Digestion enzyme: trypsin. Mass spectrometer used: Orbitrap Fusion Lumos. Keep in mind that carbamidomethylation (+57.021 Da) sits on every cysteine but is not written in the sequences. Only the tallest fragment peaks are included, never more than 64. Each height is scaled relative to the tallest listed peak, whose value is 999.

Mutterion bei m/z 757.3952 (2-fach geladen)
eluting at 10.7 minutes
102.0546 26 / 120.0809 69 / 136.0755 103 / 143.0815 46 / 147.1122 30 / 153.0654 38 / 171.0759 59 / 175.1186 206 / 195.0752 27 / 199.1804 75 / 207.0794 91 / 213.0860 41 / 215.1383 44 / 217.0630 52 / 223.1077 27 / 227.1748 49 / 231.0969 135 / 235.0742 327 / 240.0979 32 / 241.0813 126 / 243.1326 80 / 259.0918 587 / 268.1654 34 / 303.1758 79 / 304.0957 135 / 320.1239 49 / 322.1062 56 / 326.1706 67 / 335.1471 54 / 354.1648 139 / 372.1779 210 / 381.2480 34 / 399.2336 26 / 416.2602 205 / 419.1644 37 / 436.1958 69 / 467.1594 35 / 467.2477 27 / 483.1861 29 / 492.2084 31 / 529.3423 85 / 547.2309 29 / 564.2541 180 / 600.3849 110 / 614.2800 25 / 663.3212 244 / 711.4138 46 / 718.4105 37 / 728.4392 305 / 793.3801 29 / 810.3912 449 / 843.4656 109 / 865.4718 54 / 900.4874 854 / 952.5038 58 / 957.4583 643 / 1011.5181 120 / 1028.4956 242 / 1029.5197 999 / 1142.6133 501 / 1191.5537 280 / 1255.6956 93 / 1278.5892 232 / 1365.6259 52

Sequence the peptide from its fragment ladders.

The neutral mass calculated from the precursor m/z 757.3952 and charge 2+ is 1512.776 Da.

Take water plus a proton (19.018) as the start and read the y series from the C-terminus:
y1 175.1186: +156.1008 = R
y2 303.1758: +128.0572 = Q
y3 416.2602: +113.0844 = L/I
y4 529.3423: +113.0821 = L/I
y5 600.3849: +71.0426 = A
y6 728.4392: +128.0543 = Q
y7 843.4656: +115.0264 = D
y8 900.4874: +57.0218 = G
y9 1029.5197: +129.0323 = E
y10 1142.6133: +113.0936 = L/I
y11 1255.6956: +113.0823 = L/I
From the final y ion to the whole peptide (MH+): 258.09 = a mass that would fit E + E

b series read N-terminus first; origin at a proton (1.007):
b2 259.0918: +258.0845 = a mass that would fit E + E
b3 372.1779: +113.0861 = L/I

Reading, N- to C-terminus: {258.0845}LLEGDQALLQR (unresolved stretches are given as masses). Read L as L or I.

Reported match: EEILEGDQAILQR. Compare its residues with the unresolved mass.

- EE: calculated 258.085, observed 258.0845
The whole peptide comes to 1512.778 Da, against 1512.776 measured.

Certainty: high
Ions assigned:
ion	m/z
y1	175.1186
y2	303.1758
y3	416.2602
y4	529.3423
y5	600.3849
y6	728.4392
y7	843.4656
y8	900.4874
y9	1029.5197
y10	1142.6133
y11	1255.6956
b2	259.0918
b3	372.1779
y3-NH3	399.2336
y6-NH3	711.4138
y9-H2O	1011.5181
b2-H2O	241.0813
b3-H2O	354.1648
b4-H2O	467.2477
a1	102.0546
a2	231.0969
int IL-CO	199.1804
int EI-CO	215.1383
int IL	227.1748
int EI	243.1326